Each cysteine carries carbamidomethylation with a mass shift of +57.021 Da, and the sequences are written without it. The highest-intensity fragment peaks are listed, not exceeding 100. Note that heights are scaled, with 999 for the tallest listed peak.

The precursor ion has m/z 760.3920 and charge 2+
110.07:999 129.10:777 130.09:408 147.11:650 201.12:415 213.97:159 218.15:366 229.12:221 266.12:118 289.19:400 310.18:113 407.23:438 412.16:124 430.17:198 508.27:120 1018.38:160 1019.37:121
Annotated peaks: 129.10 (y1-H2O), 147.11 (y1), 407.23 (y3), 201.12 (a2), 130.09 (y1-NH3), 229.12 (b2), 508.27 (y4), 310.18 (y2)
Potential peptides:
1. VEEGGNLANKTPYK 90%
Molecular formula: C66H106N18O23; Calculated mass: 1518.7678 Da; Error: +1.1 ppm; Intensity explained: 54%; Bonds covered: 5 of 13; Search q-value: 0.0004; From protein: Glutamine synthetase (RSA3_13175, A0A147F5B9); Protein positions: 166-179; Precursor neutral mass: 1518.769 Da

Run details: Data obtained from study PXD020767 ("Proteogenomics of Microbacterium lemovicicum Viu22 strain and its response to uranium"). Sample organism: Microbacterium sp. LEw-1055. Sample details: strain: Viu22. The sample was digested using trypsin. Which instrument? Q Exactive HF.